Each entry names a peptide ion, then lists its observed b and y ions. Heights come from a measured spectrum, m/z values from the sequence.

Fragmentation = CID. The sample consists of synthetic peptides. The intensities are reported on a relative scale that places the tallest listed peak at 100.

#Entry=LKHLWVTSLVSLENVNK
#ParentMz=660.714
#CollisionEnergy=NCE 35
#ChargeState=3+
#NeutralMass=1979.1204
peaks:
• peak 237.637 1 [y4++]
• peak 242.186 3 [b2]
• peak 261.156 7 [y2]
• peak 302.158 2 [y5++]
• peak 360.224 3 [y3]
• peak 379.245 2 [b3]
• peak 389.242 3 [b6++]
• peak 402.217 4 [y7++]
• peak 439.766 5 [b7++]
• peak 451.751 10 [y8++]
• peak 474.267 19 [y4]
• peak 483.282 8 [b8++]
• peak 492.329 6 [b4]
• peak 508.293 6 [y9++]
• peak 539.824 65 [b9++]
• peak 551.809 5 [y10++]
• peak 589.358 100 [b10++]
• peak 602.333 13 [y11++]
• peak 603.310 57 [y5]
• peak 632.874 57 [b11++]
• peak 651.867 45 [y12++]
• peak 678.409 6 [b5]
• peak 689.416 50 [b12++]
• peak 716.394 42 [y6]
• peak 744.906 8 [y13++]
• peak 753.938 24 [b13++]
• peak 777.477 16 [b6]
• peak 801.448 3 [y14++]
• peak 803.426 96 [y7]
• peak 810.959 17 [b14++]
• peak 860.493 29 [b15++]
• peak 869.978 11 [y15++]
• peak 878.525 6 [b7]
• peak 902.494 41 [y8]
• peak 934.025 4 [y16++]
• peak 965.557 5 [b8]
• peak 1015.578 5 [y9]
• peak 1078.641 10 [b9]
• peak 1102.610 3 [y10]
• peak 1177.709 5 [b10]
• peak 1203.658 2 [y11]
• peak 1264.741 1 [b11]
• peak 1377.825 1 [b12]

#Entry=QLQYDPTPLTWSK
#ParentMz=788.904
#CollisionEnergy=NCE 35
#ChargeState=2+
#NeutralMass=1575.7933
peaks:
• peak 234.145 1 [y2]
• peak 242.150 2 [b2]
• peak 366.208 1 [y6++]
• peak 370.208 6 [b3]
• peak 420.224 6 [y3]
• peak 465.258 1 [y8++]
• peak 521.272 9 [y4]
• peak 533.272 5 [b4]
• peak 604.303 1 [y10++]
• peak 634.356 2 [y5]
• peak 648.299 14 [b5]
• peak 668.333 11 [y11++]
• peak 724.875 2 [y12++]
• peak 731.409 29 [y6]
• peak 745.352 1 [b6]
• peak 832.456 2 [y7]
• peak 846.399 6 [b7]
• peak 929.509 100 [y8]
• peak 943.452 1 [b8]
• peak 1044.536 42 [y9]
• peak 1056.536 4 [b9]
• peak 1157.584 4 [b10]
• peak 1207.599 29 [y10]
• peak 1335.658 13 [y11]
• peak 1343.663 3 [b11]
• peak 1430.695 1 [b12]
• peak 1448.742 1 [y12]

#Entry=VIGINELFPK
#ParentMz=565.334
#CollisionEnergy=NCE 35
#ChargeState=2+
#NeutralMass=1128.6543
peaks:
• peak 213.160 15 [b2]
• peak 244.166 12 [y2]
• peak 270.181 4 [b3]
• peak 374.205 1 [y6++]
• peak 383.265 5 [b4]
• peak 391.234 16 [y3]
• peak 430.747 1 [y7++]
• peak 459.258 3 [y8++]
• peak 497.308 1 [b5]
• peak 504.318 2 [y4]
• peak 515.800 10 [y9++]
• peak 626.351 2 [b6]
• peak 633.361 2 [y5]
• peak 739.435 10 [b7]
• peak 747.404 21 [y6]
• peak 860.488 3 [y7]
• peak 886.503 14 [b8]
• peak 917.509 100 [y8]
• peak 983.556 1 [b9]
• peak 1030.593 1 [y9]

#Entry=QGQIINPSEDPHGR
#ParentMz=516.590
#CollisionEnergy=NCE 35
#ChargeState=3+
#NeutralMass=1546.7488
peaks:
• peak 175.119 1 [y1]
• peak 185.103 1 [y3++]
• peak 186.087 1 [b2]
• peak 232.140 2 [y2]
• peak 233.630 12 [y4++]
• peak 291.143 2 [y5++]
• peak 314.146 2 [b3]
• peak 355.664 1 [y6++]
• peak 369.199 2 [y3]
• peak 399.180 2 [y7++]
• peak 427.230 2 [b4]
• peak 447.707 40 [y8++]
• peak 466.252 10 [y4]
• peak 504.728 100 [y9++]
• peak 540.314 1 [b5]
• peak 561.270 24 [y10++]
• peak 581.279 5 [y5]
• peak 617.812 9 [y11++]
• peak 654.357 3 [b6]
• peak 658.815 1 [b12++]
• peak 681.842 10 [y12++]
• peak 687.326 1 [b13++]
• peak 710.322 10 [y6]
• peak 710.352 10 [y13++]
• peak 751.410 1 [b7]
• peak 797.354 2 [y7]
• peak 838.442 1 [b8]
• peak 894.406 6 [y8]
• peak 967.484 1 [b9]
• peak 1008.449 1 [y9]
• peak 1082.511 1 [b10]
• peak 1121.533 1 [y10]
• peak 1179.564 1 [b11]
• peak 1316.623 1 [b12]

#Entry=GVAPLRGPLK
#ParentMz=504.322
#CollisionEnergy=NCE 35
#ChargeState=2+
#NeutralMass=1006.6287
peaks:
• peak 147.113 3 [y1]
• peak 157.097 6 [b2]
• peak 228.134 6 [b3]
• peak 260.197 1 [y2]
• peak 325.187 1 [b4]
• peak 342.232 1 [y6++]
• peak 357.250 7 [y3]
• peak 374.727 1 [b8++]
• peak 390.758 87 [y7++]
• peak 414.271 6 [y4]
• peak 426.277 100 [y8++]
• peak 431.269 4 [b9++]
• peak 438.271 2 [b5]
• peak 475.811 5 [y9++]
• peak 570.372 4 [y5]
• peak 594.372 4 [b6]
• peak 651.394 3 [b7]
• peak 683.456 3 [y6]
• peak 748.446 3 [b8]
• peak 780.509 39 [y7]
• peak 851.546 13 [y8]
• peak 861.531 23 [b9]

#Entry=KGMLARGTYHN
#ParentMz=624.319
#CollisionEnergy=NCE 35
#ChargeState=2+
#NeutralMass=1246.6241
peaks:
• peak 186.124 1 [b2]
• peak 251.146 1 [b5++]
• peak 270.120 3 [y2]
• peak 296.130 1 [y5++]
• peak 317.164 1 [b3]
• peak 329.197 1 [b6++]
• peak 374.180 1 [y6++]
• peak 408.231 1 [b8++]
• peak 409.699 1 [y7++]
• peak 430.248 2 [b4]
• peak 433.183 2 [y3]
• peak 466.241 2 [y8++]
• peak 501.285 4 [b5]
• peak 531.761 5 [y9++]
• peak 534.231 2 [y4]
• peak 558.293 100 [b10++]
• peak 560.272 20 [y10++]
• peak 591.252 4 [y5]
• peak 657.386 3 [b6]
• peak 714.408 2 [b7]
• peak 747.353 3 [y6]
• peak 815.456 9 [b8]
• peak 818.390 5 [y7]
• peak 931.474 3 [y8]
• peak 978.519 11 [b9]
• peak 1062.515 1 [y9]
• peak 1115.578 4 [b10]
• peak 1119.536 5 [y10]

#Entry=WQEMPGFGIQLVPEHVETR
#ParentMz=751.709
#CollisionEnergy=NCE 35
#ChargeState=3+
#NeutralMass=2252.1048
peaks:
• peak 276.167 2 [y2]
• peak 315.145 15 [b2]
• peak 321.172 2 [y5++]
• peak 385.693 1 [y6++]
• peak 405.209 1 [y3]
• peak 434.220 13 [y7++]
• peak 444.188 12 [b3]
• peak 483.754 5 [y8++]
• peak 504.278 3 [y4]
• peak 540.296 2 [y9++]
• peak 575.228 14 [b4]
• peak 604.325 4 [y10++]
• peak 641.337 5 [y5]
• peak 660.867 7 [y11++]
• peak 672.281 2 [b5]
• peak 689.378 7 [y12++]
• peak 729.302 12 [b6]
• peak 791.423 3 [y14++]
• peak 839.949 100 [y15++]
• peak 867.432 51 [y7]
• peak 875.424 2 [b15++]
• peak 876.371 3 [b7]
• peak 905.469 32 [y16++]
• peak 924.959 2 [b16++]
• peak 933.392 4 [b8]
• peak 966.500 7 [y8]
• peak 969.991 90 [y17++]
• peak 989.480 4 [b17++]
• peak 1034.020 3 [y18++]
• peak 1040.004 2 [b18++]
• peak 1046.476 2 [b9]
• peak 1079.584 5 [y9]
• peak 1174.535 2 [b10]
• peak 1207.643 2 [y10]
• peak 1287.619 2 [b11]
• peak 1320.727 1 [y11]
• peak 1377.749 1 [y12]
• peak 1386.688 1 [b12]
• peak 1524.817 1 [y13]
• peak 1612.783 1 [b14]
• peak 1678.891 1 [y15]

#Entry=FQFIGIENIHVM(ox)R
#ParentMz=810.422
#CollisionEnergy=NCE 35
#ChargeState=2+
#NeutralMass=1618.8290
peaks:
• peak 276.134 30 [b2]
• peak 322.154 9 [y2]
• peak 393.208 1 [y6++]
• peak 421.223 13 [y3]
• peak 423.203 41 [b3]
• peak 457.729 1 [y7++]
• peak 514.271 5 [y8++]
• peak 536.287 10 [b4]
• peak 542.782 9 [y9++]
• peak 558.282 52 [y4]
• peak 593.308 8 [b5]
• peak 599.324 12 [y10++]
• peak 600.314 2 [b10++]
• peak 649.848 1 [b11++]
• peak 671.366 14 [y5]
• peak 672.858 74 [y11++]
• peak 706.392 12 [b6]
• peak 736.888 3 [y12++]
• peak 785.409 27 [y6]
• peak 835.435 6 [b7]
• peak 914.451 60 [y7]
• peak 949.478 5 [b8]
• peak 1027.535 16 [y8]
• peak 1062.562 19 [b9]
• peak 1084.557 100 [y9]
• peak 1197.641 32 [y10]
• peak 1199.621 24 [b10]
• peak 1298.689 23 [b11]
• peak 1344.709 23 [y11]
• peak 1445.725 5 [b12]
• peak 1472.768 1 [y12]

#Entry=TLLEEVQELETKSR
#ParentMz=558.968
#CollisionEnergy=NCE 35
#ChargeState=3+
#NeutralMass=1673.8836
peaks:
• peak 175.119 1 [y1]
• peak 195.627 1 [y3++]
• peak 215.139 6 [b2]
• peak 246.150 1 [y4++]
• peak 262.151 1 [y2]
• peak 310.672 1 [y5++]
• peak 328.223 1 [b3]
• peak 367.214 1 [y6++]
• peak 390.246 1 [y3]
• peak 431.735 1 [y7++]
• peak 457.266 1 [b4]
• peak 491.294 1 [y4]
• peak 495.764 1 [y8++]
• peak 545.299 2 [y9++]
• peak 586.308 1 [b5]
• peak 609.820 5 [y10++]
• peak 620.336 1 [y5]
• peak 674.341 11 [y11++]
• peak 685.377 1 [b6]
• peak 707.377 1 [b12++]
• peak 730.883 100 [y12++]
• peak 750.893 1 [b13++]
• peak 787.425 1 [y13++]
• peak 813.435 1 [b7]
• peak 862.463 1 [y7]
• peak 942.478 1 [b8]
• peak 990.521 1 [y8]
• peak 1055.562 1 [b9]
• peak 1089.590 1 [y9]
• peak 1184.604 1 [b10]
• peak 1218.632 1 [y10]
• peak 1285.652 1 [b11]
• peak 1347.675 1 [y11]